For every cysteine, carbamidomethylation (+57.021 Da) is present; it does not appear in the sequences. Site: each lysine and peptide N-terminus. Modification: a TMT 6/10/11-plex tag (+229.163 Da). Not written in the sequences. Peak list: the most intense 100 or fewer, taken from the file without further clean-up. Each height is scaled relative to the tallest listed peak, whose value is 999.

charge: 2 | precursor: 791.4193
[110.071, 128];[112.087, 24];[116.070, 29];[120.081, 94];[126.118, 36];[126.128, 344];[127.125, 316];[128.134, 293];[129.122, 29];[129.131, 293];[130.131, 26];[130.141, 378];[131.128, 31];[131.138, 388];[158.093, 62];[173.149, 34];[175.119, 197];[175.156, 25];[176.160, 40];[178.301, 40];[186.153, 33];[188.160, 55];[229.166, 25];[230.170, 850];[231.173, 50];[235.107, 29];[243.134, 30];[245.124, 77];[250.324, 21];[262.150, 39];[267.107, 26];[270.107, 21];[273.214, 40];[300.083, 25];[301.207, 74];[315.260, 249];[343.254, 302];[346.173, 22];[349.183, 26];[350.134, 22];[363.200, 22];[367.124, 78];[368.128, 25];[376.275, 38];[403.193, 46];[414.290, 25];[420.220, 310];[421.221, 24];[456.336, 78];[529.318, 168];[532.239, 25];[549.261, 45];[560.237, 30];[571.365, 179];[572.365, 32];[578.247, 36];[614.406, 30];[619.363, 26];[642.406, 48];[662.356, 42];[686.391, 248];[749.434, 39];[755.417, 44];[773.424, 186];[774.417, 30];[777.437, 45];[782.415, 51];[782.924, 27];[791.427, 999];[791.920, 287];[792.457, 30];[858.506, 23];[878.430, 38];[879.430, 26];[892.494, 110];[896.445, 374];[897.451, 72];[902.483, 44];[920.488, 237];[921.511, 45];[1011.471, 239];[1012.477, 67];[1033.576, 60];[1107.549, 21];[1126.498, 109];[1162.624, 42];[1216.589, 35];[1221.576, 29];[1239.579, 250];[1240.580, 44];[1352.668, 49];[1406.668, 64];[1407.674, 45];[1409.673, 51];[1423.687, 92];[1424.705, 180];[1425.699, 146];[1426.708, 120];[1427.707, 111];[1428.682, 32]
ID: ILDDSFIEGTSR
Match probability: 99%
Competing matches: nothing close
Formula: C66[13C]4H113N16[15N]O24
Monoisotopic mass: 1580.8249 Da
Precursor error: -0.5 ppm
Share of listed intensity explained: 66%
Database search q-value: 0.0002
Species: Mus musculus
Order taken from the database: none
Fragment annotation: 230.170 tag ion; 131.138 reporter ion; 130.141 reporter ion; 896.445 y8; 126.128 reporter ion; 127.125 reporter ion; 420.220 y4; 343.254 b1; 128.134 reporter ion; 129.131 reporter ion; 1239.579 y11; 315.260 a1; 686.391 b4; 1011.471 y9; 920.488 b6; 175.119 y1; 773.424 b5; 571.365 b3; 892.494 a6; 1126.498 y10; 120.081 F immonium; 456.336 b2; 245.124 y2-NH3; 897.451 y8 isotope; 1012.477 y9 isotope; 158.093 y1-NH3; 1033.576 b7; 782.415 precursor-H2O^2+; 231.173 tag ion isotope; 403.193 y4-NH3; 549.261 y5; 755.417 b5-H2O; 1240.580 y11 isotope; 902.483 b6-H2O; 1162.624 b8; 262.150 y2; 878.430 y8-H2O; 126.118 reporter ion; 572.365 b3 isotope; 243.134 int(IE); 235.107 int(SF); 1221.576 y11-H2O; 782.924 precursor-H2O^2+ isotope; 130.131 reporter ion; 879.430 y8-H2O isotope; 532.239 y5-NH3; 421.221 y4 isotope; 112.087 R-NH3 immonium; 363.200 y3; 350.134 int(DSF); 346.173 y3-NH3

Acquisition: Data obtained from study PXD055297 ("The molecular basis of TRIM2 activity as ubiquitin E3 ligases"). Species listed for the study: Homo sapiens and Mus musculus. Recorded for this sample: method: TMT isobaric labelling, high pH reversed-phase fractionation, nanoLC-MS/MS DDA; fraction: fraction 10. Enzyme: trypsin. Fragmentation was carried out by HCD.